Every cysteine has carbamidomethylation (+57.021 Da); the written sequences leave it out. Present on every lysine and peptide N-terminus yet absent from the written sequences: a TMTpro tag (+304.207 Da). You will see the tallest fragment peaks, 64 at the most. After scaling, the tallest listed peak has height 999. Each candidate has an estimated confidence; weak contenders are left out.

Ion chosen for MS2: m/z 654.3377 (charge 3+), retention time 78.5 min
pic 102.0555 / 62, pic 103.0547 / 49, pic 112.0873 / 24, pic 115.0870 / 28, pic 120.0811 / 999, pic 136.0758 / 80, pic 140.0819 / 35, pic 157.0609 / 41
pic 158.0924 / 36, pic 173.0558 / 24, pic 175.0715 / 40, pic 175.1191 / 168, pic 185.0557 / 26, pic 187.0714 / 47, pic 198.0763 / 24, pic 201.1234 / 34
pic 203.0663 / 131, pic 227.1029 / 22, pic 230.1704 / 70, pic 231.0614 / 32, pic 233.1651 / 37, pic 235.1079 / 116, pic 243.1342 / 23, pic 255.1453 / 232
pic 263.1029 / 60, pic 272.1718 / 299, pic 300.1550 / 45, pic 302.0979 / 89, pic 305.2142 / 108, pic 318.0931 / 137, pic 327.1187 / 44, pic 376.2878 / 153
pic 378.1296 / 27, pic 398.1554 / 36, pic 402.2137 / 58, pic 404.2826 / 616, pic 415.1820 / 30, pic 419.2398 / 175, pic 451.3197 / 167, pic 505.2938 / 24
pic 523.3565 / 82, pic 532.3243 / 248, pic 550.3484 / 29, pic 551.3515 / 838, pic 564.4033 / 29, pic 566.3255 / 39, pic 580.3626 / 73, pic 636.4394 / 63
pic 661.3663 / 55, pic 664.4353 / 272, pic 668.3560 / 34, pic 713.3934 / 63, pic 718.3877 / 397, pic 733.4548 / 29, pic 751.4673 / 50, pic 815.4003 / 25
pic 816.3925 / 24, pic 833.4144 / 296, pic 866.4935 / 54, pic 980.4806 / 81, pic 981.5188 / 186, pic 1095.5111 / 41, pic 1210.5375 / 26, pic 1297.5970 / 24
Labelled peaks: [(120.0811, "immonium F"), (551.3515, "b2"), (404.2826, "b1"), (718.3877, "y6"), (272.1718, "y2"), (833.4144, "y7"), (664.4353, "b3"), (532.3243, "y4"), (255.1453, "y2-17"), (981.5188, "b6"), (419.2398, "y3"), (175.1191, "y1"), (376.2878, "a1"), (318.0931, "internal SDD"), (203.0663, "internal SD"), (235.1079, "internal DF-28"), (305.2142, "intact tag"), (302.0979, "internal DGE"), (523.3565, "a2"), (980.4806, "y8"), (636.4394, "a3"), (102.0555, "immonium E"), (263.1029, "internal DF"), (402.2137, "y3-17"), (661.3663, "y5"), (866.4935, "b5"), (751.4673, "b4"), (187.0714, "internal GE"), (300.1550, "internal GEL"), (1095.5111, "y9"), (175.0715, "internal SD-28"), (158.0924, "y1-17"), (201.1234, "internal IS"), (231.0614, "internal DD"), (415.1820, "internal DGEL"), (733.4548, "b4-18"), (378.1296, "internal DDF"), (185.0557, "internal SD-18"), (1210.5375, "y10"), (815.4003, "y7-18"), (112.0873, "immonium R-17"), (816.3925, "y7-17"), (173.0558, "internal DG"), (243.1342, "internal EL")]
Candidate: VFISDDFDGELFPR
Reliability: almost certain
Monoisotopic mass: 1959.9903 Da
Error: +0.5 ppm
Explained intensity: 87%
Bond coverage: 13 of 13
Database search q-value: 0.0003

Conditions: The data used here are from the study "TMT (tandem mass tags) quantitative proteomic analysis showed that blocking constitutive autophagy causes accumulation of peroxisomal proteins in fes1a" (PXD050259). Species sampled: Arabidopsis thaliana. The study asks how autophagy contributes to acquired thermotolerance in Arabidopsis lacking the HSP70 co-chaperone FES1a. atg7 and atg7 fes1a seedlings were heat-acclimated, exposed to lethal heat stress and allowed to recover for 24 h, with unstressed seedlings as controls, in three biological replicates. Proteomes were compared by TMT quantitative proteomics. The protease here was trypsin. Instrument: Q Exactive HF; fragmentation: HCD.